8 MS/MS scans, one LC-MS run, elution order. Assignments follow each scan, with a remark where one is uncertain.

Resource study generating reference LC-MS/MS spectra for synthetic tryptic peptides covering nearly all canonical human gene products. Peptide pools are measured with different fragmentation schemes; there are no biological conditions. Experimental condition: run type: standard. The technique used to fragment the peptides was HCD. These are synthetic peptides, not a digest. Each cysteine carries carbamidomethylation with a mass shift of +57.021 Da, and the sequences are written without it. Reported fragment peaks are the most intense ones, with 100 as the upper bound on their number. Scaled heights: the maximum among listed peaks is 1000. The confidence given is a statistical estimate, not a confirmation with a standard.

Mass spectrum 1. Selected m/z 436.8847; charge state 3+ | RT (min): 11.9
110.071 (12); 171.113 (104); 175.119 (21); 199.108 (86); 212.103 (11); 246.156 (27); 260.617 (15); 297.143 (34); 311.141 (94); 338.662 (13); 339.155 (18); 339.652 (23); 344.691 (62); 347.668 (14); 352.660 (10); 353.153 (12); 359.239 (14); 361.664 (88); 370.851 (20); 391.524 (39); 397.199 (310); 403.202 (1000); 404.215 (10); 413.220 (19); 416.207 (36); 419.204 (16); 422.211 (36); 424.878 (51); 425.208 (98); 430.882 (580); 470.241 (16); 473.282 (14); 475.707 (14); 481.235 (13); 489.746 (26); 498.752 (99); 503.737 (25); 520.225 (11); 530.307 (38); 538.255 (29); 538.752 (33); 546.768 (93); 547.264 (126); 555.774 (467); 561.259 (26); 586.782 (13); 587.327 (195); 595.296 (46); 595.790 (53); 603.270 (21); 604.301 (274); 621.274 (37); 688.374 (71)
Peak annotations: y1 +R (175.119), y2 +A (246.156), y3 +I (359.239), y4 +N (473.282), y5 +G (530.307), y6 +G (587.327), y7 +T (688.374), y7^2 (344.691), y8^2 +H (413.220), y9^2 +N (470.241), y10^2 +G (498.752), y11^2 +N (555.774), y11^3 (370.851), y12^2 +P (604.301), y12^3 (403.202), b2 +TP (199.108), b6 (621.274), b6^2 (311.141), b7^2 +T (361.664), b10^2 +GGN (475.707), y8-H2O^2 (404.215), y10-H2O^2 (489.746), y11-H2O^2 (546.768), y11-NH3^2 (547.264), y12-H2O^2 (595.296), y12-NH3^2 (595.790), b7-H2O^2 (352.660), b7-NH3^2 (353.153), a2 (171.113), prec-H2O^3 (430.882), internal PN (212.103), internal PNGNH (520.225), immonium H (110.071)
Putative IDs:
1. TPNGNHTGGNIAR (prob. 99%)
Bond coverage: 12 of 12

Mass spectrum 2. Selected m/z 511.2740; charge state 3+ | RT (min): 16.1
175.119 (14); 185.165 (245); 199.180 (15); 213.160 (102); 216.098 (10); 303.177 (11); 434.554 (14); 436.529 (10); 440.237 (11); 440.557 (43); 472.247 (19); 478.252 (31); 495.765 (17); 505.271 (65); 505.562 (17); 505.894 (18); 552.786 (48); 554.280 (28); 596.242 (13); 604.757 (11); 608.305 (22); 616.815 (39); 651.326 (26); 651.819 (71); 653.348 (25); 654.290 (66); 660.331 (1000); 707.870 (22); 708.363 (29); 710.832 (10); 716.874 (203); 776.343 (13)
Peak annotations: y1 +R (175.119), y2 +Q (303.177), y3 +H (440.237), y4 +N (554.280), y5 +V (653.348), y8^2 +SHL (495.765), y9^2 +N (552.786), y10^2 +Q (616.815), y11^2 +S (660.331), y11^3 (440.557), y12^2 +L (716.874), y12^3 (478.252), b2 +VL (213.160), y10-NH3^2 (608.305), y11-H2O^2 (651.326), y11-NH3^2 (651.819), y12-H2O^2 (707.870), y12-NH3^2 (708.363), a2 (185.165), prec-H2O^3 (505.271), internal SQ (216.098)
Putative IDs:
1. VLSQNSHLVNHQR (prob. 99%)
Bond coverage: 10 of 12

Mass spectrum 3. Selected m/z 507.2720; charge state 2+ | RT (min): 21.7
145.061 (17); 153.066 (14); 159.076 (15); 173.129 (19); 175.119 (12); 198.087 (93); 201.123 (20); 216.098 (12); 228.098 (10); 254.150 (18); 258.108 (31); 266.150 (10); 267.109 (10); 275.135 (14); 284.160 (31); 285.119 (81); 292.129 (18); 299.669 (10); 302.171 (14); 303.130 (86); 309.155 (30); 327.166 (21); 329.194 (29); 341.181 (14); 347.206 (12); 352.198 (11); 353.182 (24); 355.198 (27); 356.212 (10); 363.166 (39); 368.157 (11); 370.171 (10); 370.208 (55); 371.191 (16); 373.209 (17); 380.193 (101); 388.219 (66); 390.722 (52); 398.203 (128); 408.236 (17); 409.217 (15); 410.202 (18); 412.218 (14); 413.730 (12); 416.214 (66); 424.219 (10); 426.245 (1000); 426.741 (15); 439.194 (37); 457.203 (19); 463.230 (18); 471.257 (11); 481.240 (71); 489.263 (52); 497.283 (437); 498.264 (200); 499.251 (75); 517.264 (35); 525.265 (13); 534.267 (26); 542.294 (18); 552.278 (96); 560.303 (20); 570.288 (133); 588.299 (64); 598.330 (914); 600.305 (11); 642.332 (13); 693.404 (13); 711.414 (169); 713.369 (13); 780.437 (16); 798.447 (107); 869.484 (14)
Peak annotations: y1 +R (175.119), y3 +PG (329.194), y4 +P (426.245), y5 +A (497.283), y6 +T (598.330), y6^2 (299.669), y7 +L (711.414), y7^2 (356.212), y8 +S (798.447), y9 +A (869.484), b2 +GS (145.061), b3 +A (216.098), b4 +S (303.130), b5 +L (416.214), b6 +T (517.264), b7 +A (588.299), y4-H2O (408.236), y4-NH3 (409.217), y7-H2O (693.404), y7-H2O^2 (347.206), y8-H2O (780.437), y8-H2O^2 (390.722), b3-H2O (198.087), b4-H2O (285.119), b5-H2O (398.203), b6-H2O (499.251), b7-H2O (570.288), a4 (275.135), a5 (388.219), a6 (489.263), a7 (560.303), prec-H2O^2 (498.264), internal SA (159.076), internal SL-CO (173.129), internal SL (201.123), internal APP (266.150), internal SLT-H2O (284.160), internal SLT (302.171), internal ASLT (373.209)
Putative IDs:
1. GSASLTAPPGR (prob. 99%)
Bond coverage: 8 of 10

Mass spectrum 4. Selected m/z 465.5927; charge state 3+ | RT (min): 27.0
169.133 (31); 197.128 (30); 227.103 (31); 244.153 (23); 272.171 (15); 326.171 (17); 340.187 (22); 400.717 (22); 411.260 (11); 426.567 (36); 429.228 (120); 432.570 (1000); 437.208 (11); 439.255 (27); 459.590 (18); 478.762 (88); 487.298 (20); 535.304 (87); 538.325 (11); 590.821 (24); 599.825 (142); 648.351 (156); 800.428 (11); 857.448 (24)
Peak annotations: y2 +PR (272.171), y4 +SK (487.298), y4^2 (244.153), y7 +PSE (800.428), y7^2 (400.717), y8 +G (857.448), y8^2 (429.228), y9^2 +V (478.762), y10^2 +L (535.304), y11^2 +E (599.825), y12^2 +P (648.351), y12^3 (432.570), b2 +VP (197.128), b3 +E (326.171), b4 +L (439.255), b5 +V (538.325), y11-H2O^2 (590.821), a2 (169.133), a4 (411.260), prec-H2O^3 (459.590), internal PE (227.103), internal PEL (340.187)
Putative IDs:
1. VPELVGPSESKPR (prob. 99%)
Bond coverage: 8 of 12

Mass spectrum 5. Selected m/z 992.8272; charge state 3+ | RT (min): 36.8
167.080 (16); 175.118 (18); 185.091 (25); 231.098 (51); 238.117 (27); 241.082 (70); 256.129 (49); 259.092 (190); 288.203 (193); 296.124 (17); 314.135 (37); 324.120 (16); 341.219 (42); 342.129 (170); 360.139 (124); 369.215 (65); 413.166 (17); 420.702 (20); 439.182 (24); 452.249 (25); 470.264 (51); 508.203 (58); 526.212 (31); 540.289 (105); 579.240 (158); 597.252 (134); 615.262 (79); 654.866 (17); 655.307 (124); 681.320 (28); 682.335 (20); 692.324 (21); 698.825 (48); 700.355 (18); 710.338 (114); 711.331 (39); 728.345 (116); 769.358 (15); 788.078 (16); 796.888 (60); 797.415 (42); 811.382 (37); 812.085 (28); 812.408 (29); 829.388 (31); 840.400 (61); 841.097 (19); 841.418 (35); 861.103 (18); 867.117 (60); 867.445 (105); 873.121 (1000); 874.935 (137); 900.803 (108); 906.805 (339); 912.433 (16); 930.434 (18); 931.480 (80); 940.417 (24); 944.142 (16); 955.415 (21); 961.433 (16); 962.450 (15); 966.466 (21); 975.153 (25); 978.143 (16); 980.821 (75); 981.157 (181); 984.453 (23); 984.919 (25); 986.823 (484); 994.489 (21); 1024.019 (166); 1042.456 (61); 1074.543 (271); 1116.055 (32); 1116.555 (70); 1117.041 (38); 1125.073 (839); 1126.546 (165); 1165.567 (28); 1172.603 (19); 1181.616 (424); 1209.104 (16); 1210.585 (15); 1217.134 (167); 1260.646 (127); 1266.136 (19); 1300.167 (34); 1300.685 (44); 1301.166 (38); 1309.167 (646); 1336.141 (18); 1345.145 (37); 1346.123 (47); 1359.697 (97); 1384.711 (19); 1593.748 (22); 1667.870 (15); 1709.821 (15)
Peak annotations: y1 +R (175.118), y2 +L (288.203), y4 +HD (540.289), y5 +D (655.307), y6 +N (769.358), y7 +A (840.400), y7^2 (420.702), y8 +D (955.415), y9 +S (1042.456), y13^2 (698.825), y15^2 +PV (796.888), y16^2 +R (874.935), y17^2 +I (931.480), y19^2 +AN (1024.019), y20^2 +T (1074.543), y21^2 +T (1125.073), y22^2 +I (1181.616), y23^2 +A (1217.134), y24^2 +S (1260.646), y25^2 +P (1309.167), y25^3 (873.121), y26^2 +T (1359.697), b2 +EE (259.092), b3 +T (360.139), b6 +PSA (615.262), b7 +I (728.345), b8 +T (829.388), b9 +T (930.434), b13 (1384.711), b16 +PVS (1667.870), b26^2 (1345.145), y21-H2O^2 (1116.055), y21-NH3^2 (1116.555), y22-H2O^2 (1172.603), y25-H2O^2 (1300.167), b2-H2O (241.082), b3-H2O (342.129), b4-H2O (439.182), b5-H2O (526.212), b6-H2O (597.252), b7-H2O (710.338), b8-H2O (811.382), b9-H2O (912.433), b12-H2O (1210.585), b26-H2O^2 (1336.141), a2 (231.098), a7 (700.355), prec-H2O^3 (986.823), internal PS-H2O (167.080), internal PS (185.091), internal PSA-H2O (238.117), internal PSA (256.129), internal PSAI (369.215), internal PSAIT (470.264)
Putative IDs:
1. EETPSAITTANIRPVSPGISDANDHDLR (prob. 99%)
Bond coverage: 21 of 27

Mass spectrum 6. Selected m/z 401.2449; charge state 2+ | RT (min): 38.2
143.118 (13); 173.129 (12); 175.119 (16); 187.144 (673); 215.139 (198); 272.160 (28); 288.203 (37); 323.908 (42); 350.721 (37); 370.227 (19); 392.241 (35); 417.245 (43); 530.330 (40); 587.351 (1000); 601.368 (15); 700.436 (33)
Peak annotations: y1 +R (175.119), y2 +L (288.203), y3 +E (417.245), y4 +L (530.330), y5 +G (587.351), y6 +L (700.436), y6^2 (350.721), b2 +TL (215.139), b3 +G (272.160), a2 (187.144), prec-H2O^2 (392.241)
Putative IDs:
1. TLGLELR (prob. 99%)
Bond coverage: 6 of 6

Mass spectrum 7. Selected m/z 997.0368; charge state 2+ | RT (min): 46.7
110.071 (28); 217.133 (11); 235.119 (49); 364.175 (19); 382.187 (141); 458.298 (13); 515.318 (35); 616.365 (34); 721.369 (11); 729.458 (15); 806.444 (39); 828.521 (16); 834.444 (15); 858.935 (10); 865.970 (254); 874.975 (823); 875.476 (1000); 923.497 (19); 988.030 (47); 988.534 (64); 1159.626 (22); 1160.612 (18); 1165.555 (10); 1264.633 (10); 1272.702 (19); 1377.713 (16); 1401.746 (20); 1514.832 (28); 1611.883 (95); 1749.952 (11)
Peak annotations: y4 (458.298), y5 +G (515.318), y6 +T (616.365), y7 +I (729.458), y8 +V (828.521), y11 +SED (1159.626), y12 +I (1272.702), y13 +E (1401.746), y14 +I (1514.832), y15 +P (1611.883), y15^2 (806.444), y16^2 +H (874.975), y17^2 +P (923.497), b3 +FPH (382.187), b6 +PIE (721.369), b7 +I (834.444), b10 +SED (1165.555), b11 +V (1264.633), b12 +I (1377.713), y16-H2O^2 (865.970), b3-H2O (364.175), a2 (217.133), prec-H2O^2 (988.030), internal PH (235.119), immonium H (110.071), y16^2+i (875.476), prec-H2O^2+i (988.534)
Putative IDs:
1. FPHPIEISEDVITGPTIK (prob. 99%)
Bond coverage: 12 of 17

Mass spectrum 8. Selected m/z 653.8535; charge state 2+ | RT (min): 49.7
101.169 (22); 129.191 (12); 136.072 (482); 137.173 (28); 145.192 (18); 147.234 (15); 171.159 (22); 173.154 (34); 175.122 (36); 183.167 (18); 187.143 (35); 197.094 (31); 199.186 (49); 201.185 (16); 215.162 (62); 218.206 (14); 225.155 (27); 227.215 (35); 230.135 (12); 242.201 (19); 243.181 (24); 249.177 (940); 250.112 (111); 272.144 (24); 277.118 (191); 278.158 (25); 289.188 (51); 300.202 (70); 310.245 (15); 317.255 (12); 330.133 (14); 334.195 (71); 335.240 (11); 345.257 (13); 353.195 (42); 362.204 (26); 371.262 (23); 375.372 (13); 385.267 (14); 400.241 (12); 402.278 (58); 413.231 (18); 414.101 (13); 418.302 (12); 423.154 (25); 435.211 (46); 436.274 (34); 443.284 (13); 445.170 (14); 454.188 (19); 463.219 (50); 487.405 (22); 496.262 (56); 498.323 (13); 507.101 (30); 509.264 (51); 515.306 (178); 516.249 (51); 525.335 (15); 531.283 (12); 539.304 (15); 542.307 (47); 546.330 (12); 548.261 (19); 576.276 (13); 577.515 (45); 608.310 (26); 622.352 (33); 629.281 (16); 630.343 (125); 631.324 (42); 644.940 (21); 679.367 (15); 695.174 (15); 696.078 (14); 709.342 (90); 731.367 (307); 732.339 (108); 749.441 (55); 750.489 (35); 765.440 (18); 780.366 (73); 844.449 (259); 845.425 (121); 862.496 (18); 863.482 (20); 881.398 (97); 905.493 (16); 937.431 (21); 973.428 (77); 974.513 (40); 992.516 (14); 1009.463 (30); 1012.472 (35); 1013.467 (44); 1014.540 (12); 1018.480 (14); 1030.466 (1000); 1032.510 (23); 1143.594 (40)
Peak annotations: y1 +R (175.122), b4 (463.219)
Putative IDs:
1. YIGELTDLLNR (prob. 60%)